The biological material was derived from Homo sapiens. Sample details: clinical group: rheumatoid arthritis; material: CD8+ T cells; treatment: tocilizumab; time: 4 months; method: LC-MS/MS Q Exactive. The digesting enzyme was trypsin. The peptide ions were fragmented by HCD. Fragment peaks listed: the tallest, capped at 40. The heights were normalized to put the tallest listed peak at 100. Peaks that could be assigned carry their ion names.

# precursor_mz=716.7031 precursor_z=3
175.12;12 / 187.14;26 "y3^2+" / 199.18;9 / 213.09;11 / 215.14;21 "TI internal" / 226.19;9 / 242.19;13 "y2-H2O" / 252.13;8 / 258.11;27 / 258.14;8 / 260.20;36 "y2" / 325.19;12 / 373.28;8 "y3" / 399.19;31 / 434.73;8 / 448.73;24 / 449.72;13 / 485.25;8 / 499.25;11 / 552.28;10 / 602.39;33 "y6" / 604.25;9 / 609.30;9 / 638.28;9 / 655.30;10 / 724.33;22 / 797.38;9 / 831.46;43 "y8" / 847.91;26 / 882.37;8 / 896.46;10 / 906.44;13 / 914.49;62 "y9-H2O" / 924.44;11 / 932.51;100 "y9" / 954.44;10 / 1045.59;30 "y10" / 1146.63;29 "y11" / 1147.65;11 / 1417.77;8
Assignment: (ac)-M(ox)IQDGKGDVTITNDGATILK [strong]
PTMs: acetylation on the N-terminus and oxidation on M1 | Calculated monoisotopic mass: 2147.0780 Da | Error: +4.4 ppm | Matched intensity: 52% | From protein: T-complex protein 1 subunit delta (CCT4, P50991) | Residues: 60-79 | Species: Homo sapiens | Measured neutral mass: 2147.087 Da | Order taken from the database: M1-V9, N13-D14, G15-T17, L19-K20